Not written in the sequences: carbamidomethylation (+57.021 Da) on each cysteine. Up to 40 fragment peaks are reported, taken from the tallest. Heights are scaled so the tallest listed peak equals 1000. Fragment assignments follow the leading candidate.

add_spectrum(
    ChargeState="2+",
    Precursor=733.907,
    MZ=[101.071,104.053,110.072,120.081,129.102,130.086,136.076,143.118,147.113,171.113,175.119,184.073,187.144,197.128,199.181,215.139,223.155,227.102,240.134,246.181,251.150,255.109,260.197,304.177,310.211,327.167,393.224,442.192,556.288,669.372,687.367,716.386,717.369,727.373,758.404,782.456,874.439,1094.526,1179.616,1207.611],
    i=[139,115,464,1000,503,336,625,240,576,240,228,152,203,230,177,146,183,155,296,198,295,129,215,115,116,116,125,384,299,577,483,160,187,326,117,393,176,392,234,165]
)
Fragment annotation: 147.113 = y1 | 260.197 = y2 | 727.373 = b6 | 874.439 = b7 | 1094.526 = b9 | 1207.611 = b10 | 129.102 = y1-H2O | 130.086 = y1-NH3 | 255.109 = b2-NH3 | 1179.616 = a10 | 120.081 = imm(F) | 136.076 = imm(Y)
Peptide: DRLNLDFYGLIK
Chance of being right: 90%
Elemental formula: C68H107N17O19; Calculated monoisotopic mass: 1465.7929 Da; Matched intensity: 42%; Bond coverage: 5 of 11; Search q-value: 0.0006; Protein match: type I protein arginine methyltransferase (prm-3, Q1K5I1); Location: 83-94; Protein's organism: Neurospora crassa; Precursor neutral mass: 1465.799 Da

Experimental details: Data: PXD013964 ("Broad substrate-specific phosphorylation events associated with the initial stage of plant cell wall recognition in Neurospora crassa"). Material from Neurospora crassa was analysed. Sample conditions: strain: FGSC 2489; genotype: wild type; medium: Vogel's salts, pre-grown on 2% sucrose; treatment: glucomannodextrins; dose: 2 mM; time: 2 minute. The protease here was trypsin. Note that the instrument was Q Exactive.